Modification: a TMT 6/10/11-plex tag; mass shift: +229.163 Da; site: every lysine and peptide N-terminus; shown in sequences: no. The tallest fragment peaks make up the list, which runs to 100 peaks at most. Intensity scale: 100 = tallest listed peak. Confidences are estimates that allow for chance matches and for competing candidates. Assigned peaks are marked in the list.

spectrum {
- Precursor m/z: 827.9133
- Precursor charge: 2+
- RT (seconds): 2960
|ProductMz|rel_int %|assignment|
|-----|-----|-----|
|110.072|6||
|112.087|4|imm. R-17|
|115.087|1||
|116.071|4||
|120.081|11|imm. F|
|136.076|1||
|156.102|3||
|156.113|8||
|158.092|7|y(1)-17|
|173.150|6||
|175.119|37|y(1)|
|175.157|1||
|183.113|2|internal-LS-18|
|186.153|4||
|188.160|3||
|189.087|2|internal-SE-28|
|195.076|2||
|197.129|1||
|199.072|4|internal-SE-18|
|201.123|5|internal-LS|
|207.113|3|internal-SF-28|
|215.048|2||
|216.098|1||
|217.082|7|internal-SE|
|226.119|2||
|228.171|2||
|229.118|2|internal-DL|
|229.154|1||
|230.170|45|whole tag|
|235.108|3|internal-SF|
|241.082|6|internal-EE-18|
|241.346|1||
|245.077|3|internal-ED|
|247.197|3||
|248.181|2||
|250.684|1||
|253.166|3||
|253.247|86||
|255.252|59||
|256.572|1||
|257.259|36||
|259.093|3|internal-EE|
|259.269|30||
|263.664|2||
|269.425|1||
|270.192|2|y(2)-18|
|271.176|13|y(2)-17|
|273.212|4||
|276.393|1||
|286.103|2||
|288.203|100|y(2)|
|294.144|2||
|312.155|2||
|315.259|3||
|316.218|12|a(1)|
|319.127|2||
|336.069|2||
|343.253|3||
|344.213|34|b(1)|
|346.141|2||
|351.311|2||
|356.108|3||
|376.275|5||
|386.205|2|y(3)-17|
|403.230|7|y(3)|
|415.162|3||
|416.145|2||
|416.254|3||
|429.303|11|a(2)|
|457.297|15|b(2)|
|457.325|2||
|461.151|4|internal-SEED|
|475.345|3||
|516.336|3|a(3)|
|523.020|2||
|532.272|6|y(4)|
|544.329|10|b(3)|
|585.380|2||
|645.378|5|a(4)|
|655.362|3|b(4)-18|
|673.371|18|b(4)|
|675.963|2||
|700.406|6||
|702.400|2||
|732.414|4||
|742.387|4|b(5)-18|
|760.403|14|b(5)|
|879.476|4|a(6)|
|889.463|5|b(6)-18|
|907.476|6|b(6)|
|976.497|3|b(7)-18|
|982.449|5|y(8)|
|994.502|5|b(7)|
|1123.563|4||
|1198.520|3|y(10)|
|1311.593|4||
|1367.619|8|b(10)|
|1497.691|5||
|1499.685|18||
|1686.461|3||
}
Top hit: NLSESFSEEDLR (99%)
Modifications: only the fixed ones | Formula: C67[13C]4H112N17[15N]O27 | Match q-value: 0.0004 | Protein: Polyadenylate-binding protein (KIW84_060351, A0A9D4W2D5) | Observed mass: 1653.812 Da | Stretches of unproven order: none

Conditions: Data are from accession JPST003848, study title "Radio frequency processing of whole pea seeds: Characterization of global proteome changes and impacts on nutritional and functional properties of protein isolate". The biological source of the sample is Lathyrus oleraceus subsp. oleraceus. Sample conditions: material: seed protein isolate. The protease here was trypsin. Instrument | Q Exactive.